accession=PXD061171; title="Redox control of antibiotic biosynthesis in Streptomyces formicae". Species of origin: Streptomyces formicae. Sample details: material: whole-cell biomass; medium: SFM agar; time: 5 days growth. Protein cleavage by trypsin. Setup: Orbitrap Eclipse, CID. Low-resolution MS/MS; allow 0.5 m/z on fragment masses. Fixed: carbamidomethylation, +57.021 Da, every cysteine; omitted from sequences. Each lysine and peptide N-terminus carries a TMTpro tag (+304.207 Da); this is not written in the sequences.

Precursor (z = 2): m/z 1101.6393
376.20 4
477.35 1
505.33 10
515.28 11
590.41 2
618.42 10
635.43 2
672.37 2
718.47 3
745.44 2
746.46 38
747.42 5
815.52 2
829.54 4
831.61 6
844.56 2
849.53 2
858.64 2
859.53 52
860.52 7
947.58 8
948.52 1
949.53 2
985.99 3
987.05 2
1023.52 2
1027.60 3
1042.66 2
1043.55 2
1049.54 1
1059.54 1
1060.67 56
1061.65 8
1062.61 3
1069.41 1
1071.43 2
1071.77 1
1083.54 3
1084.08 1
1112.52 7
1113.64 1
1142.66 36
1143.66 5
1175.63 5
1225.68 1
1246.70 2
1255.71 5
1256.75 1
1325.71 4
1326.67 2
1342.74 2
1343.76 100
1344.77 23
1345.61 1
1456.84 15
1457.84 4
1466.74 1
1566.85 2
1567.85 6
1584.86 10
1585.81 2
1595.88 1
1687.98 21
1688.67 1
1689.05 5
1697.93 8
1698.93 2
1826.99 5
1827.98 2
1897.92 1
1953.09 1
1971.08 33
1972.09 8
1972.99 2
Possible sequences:
- AEIQIPADIKPADGR, probability 0.99
Mods: only the fixed ones | Formula: C85[13C]14H166N22[15N]4O29 | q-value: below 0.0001 | Taxon: Streptomyces formicae | Neutral mass: 2201.264 Da | Residues the ladder does not order: P11-D13, G14-R15
Ion assignments:
y5	515.28
y6	947.58
y7	1060.67
y8	1175.63
y9	1246.70
y10	1343.76
y11	1456.84
y12	1584.86
y13	1697.93
y13++	849.53
y14	1826.99
b1	376.20
b2	505.33
b3	618.42
b4	746.46
b5	859.53
b7	1027.60
b8	1142.66
b9	1255.71
b10	1687.98
b13	1971.08
y7-H2O	1042.66
y10-H2O	1325.71
y12-H2O	1566.85
y12-NH3	1567.85
b13-H2O	1953.09
a2	477.35
a3	590.41
a4	718.47
a5	831.61
b4 iso1	747.42
b5 iso1	860.52
y6 iso1	948.52
y7 iso1	1061.65
b8 iso1	1143.66
b9 iso1	1256.75
y10 iso1	1344.77
y11 iso1	1457.84
y12 iso1	1585.81
y13 iso1	1698.93
y14 iso1	1827.98
b13 iso1	1972.09